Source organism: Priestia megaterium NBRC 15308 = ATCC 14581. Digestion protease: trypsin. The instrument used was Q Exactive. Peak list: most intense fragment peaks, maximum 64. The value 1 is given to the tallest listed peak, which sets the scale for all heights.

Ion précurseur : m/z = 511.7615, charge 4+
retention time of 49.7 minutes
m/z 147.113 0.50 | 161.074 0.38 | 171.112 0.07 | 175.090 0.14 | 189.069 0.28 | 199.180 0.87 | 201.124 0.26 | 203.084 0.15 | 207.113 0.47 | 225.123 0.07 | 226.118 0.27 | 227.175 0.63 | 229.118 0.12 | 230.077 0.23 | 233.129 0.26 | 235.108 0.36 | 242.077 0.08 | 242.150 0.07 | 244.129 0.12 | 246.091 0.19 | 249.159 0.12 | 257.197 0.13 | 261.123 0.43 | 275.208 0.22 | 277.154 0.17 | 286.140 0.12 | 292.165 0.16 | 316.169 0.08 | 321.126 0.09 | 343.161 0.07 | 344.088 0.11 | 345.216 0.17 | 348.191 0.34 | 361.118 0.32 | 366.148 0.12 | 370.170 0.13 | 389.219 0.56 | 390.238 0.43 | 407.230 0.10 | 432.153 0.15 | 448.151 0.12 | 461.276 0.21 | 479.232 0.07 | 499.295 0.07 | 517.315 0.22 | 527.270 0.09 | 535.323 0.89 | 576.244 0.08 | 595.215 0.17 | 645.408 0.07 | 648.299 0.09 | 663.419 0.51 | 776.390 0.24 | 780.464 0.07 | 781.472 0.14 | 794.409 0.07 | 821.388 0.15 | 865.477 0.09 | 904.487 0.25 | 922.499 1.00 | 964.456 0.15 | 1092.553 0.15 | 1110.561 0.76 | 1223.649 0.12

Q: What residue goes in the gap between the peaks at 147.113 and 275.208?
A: The observed gap, 128.095, agrees with the residue mass of lysine (K), 128.095.

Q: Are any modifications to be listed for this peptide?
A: The answer is no.

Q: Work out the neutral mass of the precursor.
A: It comes to 2043.017 Da, via (m/z − 1.00728) × 4.

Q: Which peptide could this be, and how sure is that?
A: ILYAMNDLGMGSDKPYKK
Estimated confidence: confident

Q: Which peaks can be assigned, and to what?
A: [(147.113, "y1"), (275.208, "y2"), (535.323, "y4"), (663.419, "y5"), (865.477, "y7"), (922.499, "y8"), (527.270, "y9++"), (1110.561, "y10"), (1223.649, "y11"), (227.175, "b2"), (390.238, "b3"), (461.276, "b4"), (821.388, "b7"), (257.197, "y2-H2O"), (517.315, "y4-H2O"), (904.487, "y8-H2O"), (1092.553, "y10-H2O"), (199.180, "a2"), (161.074, "GM-CO internal"), (171.112, "LG internal"), (175.090, "AM-CO internal"), (189.069, "GM internal"), (201.124, "DL-CO internal"), (203.084, "AM internal"), (207.113, "YA-CO internal"), (229.118, "DL internal"), (230.077, "ND internal"), (233.129, "PY-CO internal"), (235.108, "YA internal"), (244.129, "DK internal"), (246.091, "MN internal"), (249.159, "LY-CO internal"), (261.123, "PY internal"), (277.154, "LY internal"), (286.140, "DLG internal"), (292.165, "YK internal"), (343.161, "NDL internal"), (348.191, "LYA internal"), (361.118, "MND internal"), (366.148, "YAM internal"), (389.219, "KPY internal"), (432.153, "AMND internal"), (479.232, "LYAM internal")]